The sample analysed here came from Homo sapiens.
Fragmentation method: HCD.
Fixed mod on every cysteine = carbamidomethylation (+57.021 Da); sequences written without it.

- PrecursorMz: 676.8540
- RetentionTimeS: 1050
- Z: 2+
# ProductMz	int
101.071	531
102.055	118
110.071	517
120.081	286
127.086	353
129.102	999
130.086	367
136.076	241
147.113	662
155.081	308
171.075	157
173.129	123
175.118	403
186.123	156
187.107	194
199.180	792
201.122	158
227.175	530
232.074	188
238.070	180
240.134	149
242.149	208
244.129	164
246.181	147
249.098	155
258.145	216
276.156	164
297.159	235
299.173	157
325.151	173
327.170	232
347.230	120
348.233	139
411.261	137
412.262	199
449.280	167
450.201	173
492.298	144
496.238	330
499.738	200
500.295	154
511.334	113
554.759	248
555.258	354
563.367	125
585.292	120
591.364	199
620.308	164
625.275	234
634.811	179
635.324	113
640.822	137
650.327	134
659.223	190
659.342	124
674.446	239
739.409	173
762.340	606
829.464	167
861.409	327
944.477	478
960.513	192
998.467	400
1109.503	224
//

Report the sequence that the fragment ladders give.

A precursor at m/z 676.8540 with charge 2+ means a neutral mass of 1351.693 Da.

y series, C-terminal end first, starting from the mass of water plus a proton (19.018):
y1 147.113: +128.095 = K
y2 276.156: +129.043 = E
y4 496.238: +220.082 = possibly G + Y
y5 625.275: +129.037 = E
y6 762.340: +137.065 = H
y7 861.409: +99.069 = V
y8 998.467: +137.058 = H
Subtracting the last y ion from MH+: 354.23 = a gap, left open

b series, N-terminal residue first, counted from a proton (1.007):
b2 227.175: +226.168 = perhaps L/I + L/I
b ion 591.364: +364.189 = a gap, left open

Between the cleavages of b 227.175 and y 998.467, by the precursor mass: 128.07 = Q

Putting the steps together: {226.168}QHVHE{220.082}EK. This is not a full sequence.

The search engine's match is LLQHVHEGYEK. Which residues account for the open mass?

- LL: calculated 226.168, observed 226.168
- GY: calculated 220.085, observed 220.082
The peptide's calculated mass is 1351.688 Da.

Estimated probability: 0.99
Fragment annotation:
imm Q 101.071
imm E 102.055
imm H 110.071
y1-H2O 129.102
y1-NH3 130.086
imm Y 136.076
y1 147.113
a2 199.180
b2 227.175
LQ internal 242.149
y2-H2O 258.145
y2 276.156
y4 496.238
y8(2+) 499.738
y9-H2O(2+) 554.759
y9-NH3(2+) 555.258
a5 563.367
b5 591.364
y10(2+) 620.308
y5 625.275
y6 762.340
y7 861.409
y8 998.467
y9-NH3 1109.503